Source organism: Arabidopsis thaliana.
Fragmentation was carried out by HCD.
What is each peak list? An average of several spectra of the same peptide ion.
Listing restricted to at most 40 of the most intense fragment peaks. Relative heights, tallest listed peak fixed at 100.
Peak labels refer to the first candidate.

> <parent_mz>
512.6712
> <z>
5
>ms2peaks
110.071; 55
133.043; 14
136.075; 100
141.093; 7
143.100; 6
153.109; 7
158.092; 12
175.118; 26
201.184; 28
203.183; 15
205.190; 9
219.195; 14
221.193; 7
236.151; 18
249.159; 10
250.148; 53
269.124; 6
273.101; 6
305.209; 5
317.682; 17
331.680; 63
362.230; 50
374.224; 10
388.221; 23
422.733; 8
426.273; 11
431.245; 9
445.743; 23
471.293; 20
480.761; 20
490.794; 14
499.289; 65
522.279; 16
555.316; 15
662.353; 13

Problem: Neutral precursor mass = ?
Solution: Multiplying (m/z − 1.00728) by 5 gives a neutral mass of 2558.320 Da.

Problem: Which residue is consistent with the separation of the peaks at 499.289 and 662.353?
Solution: The spacing of 163.064 matches tyrosine (Y), whose residue mass is 163.063.

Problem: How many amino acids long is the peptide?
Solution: 17 amino acid residues.

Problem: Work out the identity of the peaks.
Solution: 136.08 (imm Y), 499.29 (b2), 331.68 (b3^2), 110.07 (imm H), 250.15 (b2^2), 362.23 (b1), 175.12 (y1), 388.22 (b4^2), 471.29 (a2), 480.76 (b6^2), 522.28 (b7-H2O^2), 555.32 (y6^2), 133.04 (imm C(cam)), 490.79 (y5^2), 662.35 (b3), 158.09 (y1-NH3), 426.27 (y4^2), 305.21 (tag ion)

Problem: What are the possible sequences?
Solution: [iTRAQ8plex]-GHYLNATAGTC[Carbamidomethyl]EEMIK[iTRAQ8plex]R
Certainty: very strong